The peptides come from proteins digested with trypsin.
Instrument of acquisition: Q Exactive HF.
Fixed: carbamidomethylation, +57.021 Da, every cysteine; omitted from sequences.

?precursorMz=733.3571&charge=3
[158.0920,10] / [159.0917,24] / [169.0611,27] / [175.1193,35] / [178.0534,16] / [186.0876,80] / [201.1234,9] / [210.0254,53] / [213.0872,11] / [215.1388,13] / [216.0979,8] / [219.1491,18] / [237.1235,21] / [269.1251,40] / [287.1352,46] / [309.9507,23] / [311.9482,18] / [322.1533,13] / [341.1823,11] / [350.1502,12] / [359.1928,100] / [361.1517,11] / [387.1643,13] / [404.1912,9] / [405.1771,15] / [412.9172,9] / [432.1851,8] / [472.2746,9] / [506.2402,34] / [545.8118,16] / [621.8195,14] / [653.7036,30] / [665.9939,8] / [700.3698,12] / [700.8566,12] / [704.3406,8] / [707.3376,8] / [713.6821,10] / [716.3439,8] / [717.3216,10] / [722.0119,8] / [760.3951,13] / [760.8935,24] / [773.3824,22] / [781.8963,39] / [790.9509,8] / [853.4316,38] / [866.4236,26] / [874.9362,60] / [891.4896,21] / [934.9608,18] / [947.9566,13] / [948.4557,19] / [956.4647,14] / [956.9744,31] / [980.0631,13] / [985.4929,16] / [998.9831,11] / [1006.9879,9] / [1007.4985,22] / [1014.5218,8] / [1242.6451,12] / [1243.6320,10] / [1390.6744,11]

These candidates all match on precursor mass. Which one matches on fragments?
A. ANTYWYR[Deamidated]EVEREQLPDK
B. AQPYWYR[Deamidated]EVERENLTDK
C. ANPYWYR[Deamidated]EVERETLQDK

Result: A, ANTYWYR[Deamidated]EVEREQLPDK.

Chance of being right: 90%
Fragment ions:
359.1928,y3
186.0876,b2
874.9362,y13^2+
287.1352,b3
269.1251,b3-H2O
781.8963,y12^2+
169.0611,b2-NH3
866.4236,y13-NH3^2+
159.0917,immonium W
773.3824,y12-NH3^2+
1007.4985,y15^2+ 13C
948.4557,y14-NH3^2+ 13C
621.8195,y10^2+
956.4647,y14^2+
322.1533,int(YW-CO)
947.9566,y14-NH3^2+
350.1502,int(YW)
700.3698,y11^2+
1242.6451,y10
213.0872,int(PD)
341.1823,y3-H2O
158.0920,a2
1006.9879,y15^2+
472.2746,y4
216.0979,int(NT)
1014.5218,y8
432.1851,b4-H2O